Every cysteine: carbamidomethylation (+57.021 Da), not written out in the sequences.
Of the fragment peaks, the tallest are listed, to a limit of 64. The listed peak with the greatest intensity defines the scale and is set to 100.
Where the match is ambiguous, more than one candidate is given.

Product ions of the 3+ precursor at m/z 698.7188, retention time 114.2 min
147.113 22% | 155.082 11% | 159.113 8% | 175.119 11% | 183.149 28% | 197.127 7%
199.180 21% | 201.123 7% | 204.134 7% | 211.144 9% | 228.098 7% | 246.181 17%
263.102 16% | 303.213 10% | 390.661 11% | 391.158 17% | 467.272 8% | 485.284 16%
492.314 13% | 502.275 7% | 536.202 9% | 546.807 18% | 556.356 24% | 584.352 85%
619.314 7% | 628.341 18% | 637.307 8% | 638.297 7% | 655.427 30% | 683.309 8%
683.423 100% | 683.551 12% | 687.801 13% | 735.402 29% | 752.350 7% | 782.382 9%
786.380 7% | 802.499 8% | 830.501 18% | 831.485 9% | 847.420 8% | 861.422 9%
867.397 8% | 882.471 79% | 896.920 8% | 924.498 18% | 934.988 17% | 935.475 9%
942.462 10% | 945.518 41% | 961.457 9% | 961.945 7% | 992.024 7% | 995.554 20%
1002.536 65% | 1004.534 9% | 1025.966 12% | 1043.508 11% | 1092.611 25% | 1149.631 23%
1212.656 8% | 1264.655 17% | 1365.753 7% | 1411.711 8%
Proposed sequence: RAGLSVVFDGPIFNEFVVK
Confidence in the match: secure
Other contenders: nothing close
Modifications: none
Formula: C99H152N24O26
Monoisotopic mass: 2093.1310 Da
Mass error: +1.7 ppm
Explained intensity: 66%
Cleavages seen: 12 of 18
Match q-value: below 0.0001
Source protein: Probable glycine dehydrogenase (decarboxylating) subunit 1 (gcvPA, A0ABN3ZAU8)
Residues whose order the peaks leave open: R1-S5, N14-E15, F16-V17
Identified fragments:
| m/z | ion |
|---|---|
| 683.42 | b(7) |
| 584.35 | b(6) |
| 882.47 | y(7) |
| 1002.54 | b(10) |
| 945.52 | b(9) |
| 655.43 | a(7) |
| 735.40 | y(6) |
| 183.15 | int PI-28 |
| 1092.61 | y(9) |
| 556.36 | a(6) |
| 1149.63 | y(10) |
| 147.11 | y(1) |
| 995.55 | y(8) |
| 546.81 | y(9)(2+) |
| 1264.66 | y(11) |
| 246.18 | y(2) |
| 391.16 | int FNE |
| 263.10 | int FD |
| 485.28 | b(5) |
| 492.31 | y(4) |
| 155.08 | int GP |
| 211.14 | int PI |
| 467.27 | b(5)-18 |
| 1411.71 | y(12) |
| 201.12 | int LS |

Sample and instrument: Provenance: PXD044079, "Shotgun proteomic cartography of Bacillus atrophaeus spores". The biological material was derived from Bacillus atrophaeus ATCC 9372. Sample conditions: strain: ATCC 9372; material: spores; extract: SDS-PAGE single band, trypsin digest. enzyme=trypsin. Instrument of acquisition: Q Exactive HF.